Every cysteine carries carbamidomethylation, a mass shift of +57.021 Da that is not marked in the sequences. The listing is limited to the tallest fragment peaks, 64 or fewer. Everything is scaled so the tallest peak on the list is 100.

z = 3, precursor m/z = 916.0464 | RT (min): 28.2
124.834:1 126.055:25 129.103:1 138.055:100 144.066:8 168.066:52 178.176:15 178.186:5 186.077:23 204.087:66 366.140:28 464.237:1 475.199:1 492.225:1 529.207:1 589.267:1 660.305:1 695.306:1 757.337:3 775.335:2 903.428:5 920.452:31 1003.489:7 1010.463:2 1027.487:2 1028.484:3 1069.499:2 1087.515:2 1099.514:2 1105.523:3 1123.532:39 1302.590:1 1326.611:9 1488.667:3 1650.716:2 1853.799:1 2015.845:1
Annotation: y4 at 492.225 | b5 at 589.267 | b6 at 660.305 | y1-H2O at 129.103 | y4-NH3 at 475.199 | HexNAc fragment at 138.055 | HexNAc fragment at 144.066 | HexNAc-2H2O at 168.066 | HexNAc-H2O at 186.077 | HexNAc at 204.087 | HexHexNAc at 366.140 | Y0 at 920.452 | Y1 at 1123.532 | Y2 at 1326.611 | Y3 at 1488.667 | Y4 at 1650.716
Possible identities:
- LSVECAN[Glycan:HexNAc5Hex5]K - 90%
Chemical formula: C107H180N16O64S
Theoretical neutral mass: 2745.1043 Da
Bonds covered: 3 of 7
Taxon: Mus musculus
Order not shown by the fragments: L1-E4, N7-K8

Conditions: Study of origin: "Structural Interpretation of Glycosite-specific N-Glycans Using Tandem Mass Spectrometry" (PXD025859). Conditions of this sample: organism: Mus musculus; material: brain; treatment: fucosidase. The protease here was trypsin. The peptide ions were fragmented by HCD; the mass spectrometer was Orbitrap Fusion Lumos.